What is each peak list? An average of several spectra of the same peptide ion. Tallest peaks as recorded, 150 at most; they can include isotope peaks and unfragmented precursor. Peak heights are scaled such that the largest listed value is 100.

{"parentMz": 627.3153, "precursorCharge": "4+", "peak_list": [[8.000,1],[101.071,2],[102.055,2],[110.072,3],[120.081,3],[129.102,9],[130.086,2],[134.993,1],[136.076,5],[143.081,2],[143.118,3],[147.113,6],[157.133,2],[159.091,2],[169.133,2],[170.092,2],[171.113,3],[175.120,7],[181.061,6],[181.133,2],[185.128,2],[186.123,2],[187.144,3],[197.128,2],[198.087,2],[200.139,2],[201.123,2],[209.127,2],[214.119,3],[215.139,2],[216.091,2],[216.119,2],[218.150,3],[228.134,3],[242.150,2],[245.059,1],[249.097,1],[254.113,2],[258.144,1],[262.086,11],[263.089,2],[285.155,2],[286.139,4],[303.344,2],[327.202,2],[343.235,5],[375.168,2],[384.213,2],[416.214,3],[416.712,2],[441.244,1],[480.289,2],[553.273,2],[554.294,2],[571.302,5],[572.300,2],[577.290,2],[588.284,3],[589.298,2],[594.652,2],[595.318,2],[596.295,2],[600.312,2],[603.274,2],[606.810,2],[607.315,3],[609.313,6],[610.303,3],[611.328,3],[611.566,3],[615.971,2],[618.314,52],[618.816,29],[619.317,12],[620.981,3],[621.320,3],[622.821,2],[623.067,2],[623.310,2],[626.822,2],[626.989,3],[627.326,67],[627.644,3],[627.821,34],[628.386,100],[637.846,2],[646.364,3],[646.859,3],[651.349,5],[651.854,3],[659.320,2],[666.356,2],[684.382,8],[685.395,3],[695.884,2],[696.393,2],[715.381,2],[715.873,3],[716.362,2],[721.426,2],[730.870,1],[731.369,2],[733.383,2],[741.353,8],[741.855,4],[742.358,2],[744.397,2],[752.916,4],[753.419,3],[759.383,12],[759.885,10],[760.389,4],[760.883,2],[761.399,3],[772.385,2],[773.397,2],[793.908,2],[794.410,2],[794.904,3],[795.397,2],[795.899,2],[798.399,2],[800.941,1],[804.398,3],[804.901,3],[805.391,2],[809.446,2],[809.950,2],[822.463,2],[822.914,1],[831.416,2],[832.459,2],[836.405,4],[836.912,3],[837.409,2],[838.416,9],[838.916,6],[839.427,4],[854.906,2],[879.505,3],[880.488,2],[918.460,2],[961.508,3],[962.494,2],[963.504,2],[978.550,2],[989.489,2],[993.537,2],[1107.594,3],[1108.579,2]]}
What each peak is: 147.113 -> y1 +K, 218.150 -> y2 +A, 978.550 -> y9, 651.349 -> y12++ +GEH, 715.873 -> y13++ +E, 759.383 -> y14++ +S, 794.904 -> y15++ +A, 838.416 -> y16++ +S, 571.302 -> b4, 684.382 -> b5 +I, 831.416 -> b6 +M(ox), 416.214 -> b6++, 918.460 -> b7 +S, 989.489 -> b8 +A, 603.274 -> b10++ +SE, 129.102 -> y1-H2O, 130.086 -> y1-NH3, 200.139 -> y2-H2O, 201.123 -> y2-NH3, 623.067 -> p-NH3++++, 102.055 -> imm. E, 110.072 -> imm. H, 136.076 -> imm. Y, 159.091 -> imm. W, 416.712 -> b6++ isotope, 572.300 -> b4 isotope, 623.310 -> p-NH3++++ isotope, 651.854 -> y12++ isotope, 685.395 -> b5 isotope, 759.885 -> y14++ isotope, 760.389 -> y14++ 2nd isotope, 760.883 -> y14++ 3rd isotope, 795.397 -> y15++ isotope, 795.899 -> y15++ 2nd isotope, 838.916 -> y16++ isotope, 839.427 -> y16++ 2nd isotope
Peptide candidates:
  WRVEIM(ox)SASEGEHGGYKEIIAK (0.99)
Formula: C110H172N30O35S; Intensity explained: 20%; Order not fixed by the main ion series: W1-E4, G11-H13, G14-I20

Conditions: Organism: Escherichia coli. MS2 fragmentation method: HCD.